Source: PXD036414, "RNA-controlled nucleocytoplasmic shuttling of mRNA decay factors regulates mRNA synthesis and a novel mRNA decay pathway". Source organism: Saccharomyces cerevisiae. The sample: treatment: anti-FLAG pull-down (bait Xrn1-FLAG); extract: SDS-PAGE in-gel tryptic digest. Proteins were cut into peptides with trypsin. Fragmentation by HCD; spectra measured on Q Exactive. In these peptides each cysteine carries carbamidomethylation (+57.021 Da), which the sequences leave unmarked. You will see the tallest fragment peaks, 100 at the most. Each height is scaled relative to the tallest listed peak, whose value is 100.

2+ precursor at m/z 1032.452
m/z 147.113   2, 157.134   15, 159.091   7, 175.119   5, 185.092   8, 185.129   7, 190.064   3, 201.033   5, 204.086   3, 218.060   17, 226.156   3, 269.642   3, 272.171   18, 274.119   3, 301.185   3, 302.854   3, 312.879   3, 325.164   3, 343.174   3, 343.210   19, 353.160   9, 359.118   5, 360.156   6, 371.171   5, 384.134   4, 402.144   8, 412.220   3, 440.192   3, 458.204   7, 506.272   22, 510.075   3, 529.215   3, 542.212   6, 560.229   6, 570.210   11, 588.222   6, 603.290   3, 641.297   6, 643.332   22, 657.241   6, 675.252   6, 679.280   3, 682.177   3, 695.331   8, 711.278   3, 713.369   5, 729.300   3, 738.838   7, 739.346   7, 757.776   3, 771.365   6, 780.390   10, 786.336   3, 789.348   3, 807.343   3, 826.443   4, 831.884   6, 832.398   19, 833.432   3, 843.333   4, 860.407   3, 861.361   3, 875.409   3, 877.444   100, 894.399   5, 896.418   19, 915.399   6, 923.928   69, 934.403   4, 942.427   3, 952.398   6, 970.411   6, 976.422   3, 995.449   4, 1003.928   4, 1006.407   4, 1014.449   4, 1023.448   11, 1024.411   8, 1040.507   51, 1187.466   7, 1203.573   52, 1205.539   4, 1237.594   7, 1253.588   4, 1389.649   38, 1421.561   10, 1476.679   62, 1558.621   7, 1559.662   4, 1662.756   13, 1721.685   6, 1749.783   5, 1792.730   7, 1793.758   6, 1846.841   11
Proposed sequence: GCPSWSWYYPHHYAPR
Match confidence: 0.99
Molecular formula: C98H122N26O23S
Theoretical neutral mass: 2062.8897 Da
Matched intensity: 76%
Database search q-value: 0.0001
Protein match: 5'-3' exoribonuclease 1 (XRN1, P22147)
Species: Saccharomyces cerevisiae
Measured neutral mass: 2062.889 Da
Stretches of unproven order: none
Fragment assignments:
imm. W: 159.091
y1: 175.119
internal-PS: 185.092
a2: 190.064
b2: 218.060
y2: 272.171
internal-SW: 274.119
y3: 343.210
internal-PSW-18: 353.160
internal-PSW: 371.171
b4-18: 384.134
b4: 402.144
internal-PSWS: 458.204
y4: 506.272
a5: 560.229
b5-18: 570.210
b5: 588.222
y5: 643.332
b6-18: 657.241
b6: 675.252
y10(2+): 695.331
b11(2+): 711.278
y11(2+): 738.838
y11(2+)+i: 739.346
y6: 780.390
internal-PSWSWY: 807.343
y12(2+): 831.884
b7-18: 843.333
y7-17: 860.407
b13(2+): 861.361
y13(2+): 875.409
y7: 877.444
y14-17(2+): 915.399
y14(2+): 923.928
y15(2+): 1003.928
prec-18(2+): 1023.448
b8: 1024.411
y8: 1040.507
b9: 1187.466
y9: 1203.573
y10: 1389.649
b11: 1421.561
y11: 1476.679
b12: 1558.621
y12: 1662.756
b13: 1721.685
y13: 1749.783
b14: 1792.730
y14: 1846.841